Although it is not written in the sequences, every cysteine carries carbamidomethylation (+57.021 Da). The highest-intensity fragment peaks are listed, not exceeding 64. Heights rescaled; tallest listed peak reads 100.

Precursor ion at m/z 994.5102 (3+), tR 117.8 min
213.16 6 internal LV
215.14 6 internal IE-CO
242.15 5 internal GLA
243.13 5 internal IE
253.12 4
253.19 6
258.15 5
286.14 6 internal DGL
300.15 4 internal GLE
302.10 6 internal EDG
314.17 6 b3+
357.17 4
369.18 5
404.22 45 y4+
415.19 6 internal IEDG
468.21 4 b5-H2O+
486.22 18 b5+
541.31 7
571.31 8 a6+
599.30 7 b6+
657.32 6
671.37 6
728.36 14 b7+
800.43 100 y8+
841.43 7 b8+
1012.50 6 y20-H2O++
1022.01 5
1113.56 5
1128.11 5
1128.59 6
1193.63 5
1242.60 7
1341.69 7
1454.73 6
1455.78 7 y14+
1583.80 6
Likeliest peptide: AIEDGLELVETGLADDVRVADPLADAASR (very likely, 90%)
Chemical formula: C126H209N35O48 | Calculated monoisotopic mass: 2980.4989 Da | Mass error: +3.3 ppm | Intensity explained: 74% | Cleavages seen: 8 of 28 | Observed mass: 2980.509 Da | Order not shown by the fragments: A1-E3, D4-G5, V9-D15, D16-D21, P22-D25, A26-R29

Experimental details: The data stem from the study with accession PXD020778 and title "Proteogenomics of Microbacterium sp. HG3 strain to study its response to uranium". The sample was obtained from Microbacterium sp. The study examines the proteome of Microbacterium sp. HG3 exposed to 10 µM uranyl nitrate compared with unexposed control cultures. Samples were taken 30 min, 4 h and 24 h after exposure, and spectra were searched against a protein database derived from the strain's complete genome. Experimental condition: strain: HG3. The peptides result from digestion with trypsin. Which instrument? Q Exactive HF.